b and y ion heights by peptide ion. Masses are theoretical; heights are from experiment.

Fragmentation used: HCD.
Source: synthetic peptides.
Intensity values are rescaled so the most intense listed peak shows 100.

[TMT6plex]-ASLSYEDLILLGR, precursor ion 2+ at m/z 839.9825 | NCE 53
[175.12,76] y1
[232.14,30] y2
[301.21,94] b1
[345.22,17] y3
[388.24,100] b2
[458.31,14] y4
[501.32,46] b3
[571.39,4] y5
[588.36,60] b4
[684.48,19] y6
[751.42,13] b5
[799.50,2] y7
[880.46,11] b6
[995.49,44] b7
[1108.57,1] b8

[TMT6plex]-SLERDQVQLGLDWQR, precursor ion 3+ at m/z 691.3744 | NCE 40
[175.12,66] y1
[303.18,6] y2
[317.20,9] b1
[358.22,6] b4++
[415.73,28] b5++
[430.29,16] b2
[479.76,12] b6++
[489.26,100] y3
[529.30,9] b7++
[559.33,24] b3
[593.32,43] b8++
[604.28,9] y4
[649.87,12] b9++
[678.38,33] b10++
[715.43,2] b4
[717.37,6] y5
[734.92,11] b11++
[774.39,35] y6
[792.43,62] b12++
[830.46,12] b5
[878.46,4] y14++
[885.47,2] b13++
[887.47,27] y7
[949.50,10] b14++
[958.52,26] b6
[1015.53,18] y8
[1057.58,4] b7
[1114.60,10] y9
[1185.64,5] b8
[1242.66,8] y10
[1355.75,7] b10
[1357.69,6] y11
[1583.86,4] b12

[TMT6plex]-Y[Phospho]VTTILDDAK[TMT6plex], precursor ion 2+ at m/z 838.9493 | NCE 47
[376.28,34] y1
[447.31,55] y2
[473.20,100] b1
[562.34,19] y3
[572.27,25] b2
[673.32,17] b3
[677.37,7] y4
[774.36,11] b4
[790.45,7] y5
[887.45,3] b5
[903.53,2] y6
[1004.58,2] y7
[1105.63,1] y8
[1115.56,3] b7
[1230.59,2] b8

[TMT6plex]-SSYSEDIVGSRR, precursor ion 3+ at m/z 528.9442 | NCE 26
[175.12,23] y1
[238.14,4] y4++
[287.67,6] y5++
[317.20,4] b1
[344.22,100] y6++
[401.73,25] y7++
[404.23,4] b2
[475.27,23] y4
[567.30,9] b3
[574.34,10] y5
[654.33,8] b4
[705.86,7] b11++
[783.37,11] b5
[898.40,72] b6
[1011.48,9] b7

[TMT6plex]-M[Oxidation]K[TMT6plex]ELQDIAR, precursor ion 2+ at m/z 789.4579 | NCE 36
[175.12,47] y1
[246.16,7] y2
[359.24,100] y3
[377.21,2] b1
[474.27,6] y4
[552.83,2] b5++
[601.36,10] y8++
[602.33,4] y5
[610.34,11] b6++
[666.88,4] b7++
[702.40,6] b8++
[715.41,18] y6
[734.46,2] b2
[844.45,7] y7
[863.51,3] b3
[976.59,1] b4
[1104.65,1] b5
[1201.71,10] y8
[1219.68,12] b6
[1332.76,2] b7
[1403.80,4] b8

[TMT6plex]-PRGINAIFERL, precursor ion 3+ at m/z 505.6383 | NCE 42
[132.10,8] y1
[242.17,22] b2++
[270.68,13] b3++
[282.66,3] y4++
[288.20,28] y2
[327.22,5] b1
[339.20,1] y5++
[384.24,54] b5++
[417.25,13] y3
[419.76,83] b6++
[476.30,57] b7++
[483.32,2] b2
[540.35,3] b3
[549.83,25] b8++
[564.31,100] y4
[614.36,29] b9++
[653.43,4] b4
[677.40,23] y5
[748.44,15] y6
[767.47,13] b5
[838.51,26] b6
[862.48,18] y7
[951.59,10] b7
[975.56,3] y8
[1032.58,7] y9